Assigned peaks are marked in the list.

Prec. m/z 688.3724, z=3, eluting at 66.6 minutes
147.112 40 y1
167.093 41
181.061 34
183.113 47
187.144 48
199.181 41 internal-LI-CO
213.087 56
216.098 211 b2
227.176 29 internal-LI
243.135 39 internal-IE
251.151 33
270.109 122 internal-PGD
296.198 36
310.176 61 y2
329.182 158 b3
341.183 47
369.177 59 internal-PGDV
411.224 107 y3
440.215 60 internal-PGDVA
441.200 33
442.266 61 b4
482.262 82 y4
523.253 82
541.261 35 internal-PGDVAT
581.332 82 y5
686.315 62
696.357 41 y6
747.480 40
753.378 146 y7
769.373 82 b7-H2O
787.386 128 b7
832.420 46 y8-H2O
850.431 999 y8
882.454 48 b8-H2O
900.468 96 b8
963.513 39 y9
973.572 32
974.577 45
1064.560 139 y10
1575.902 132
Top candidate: SQLIESELVTLPGDVATYK (99%)
Modified residues: none
Formula: C92H151N21O32
Precursor mass error: +5.8 ppm
Backbone bonds with an ion: 15 of 18
Organism: Schistosoma mansoni

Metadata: Source organism: Schistosoma mansoni. The digestion used trypsin.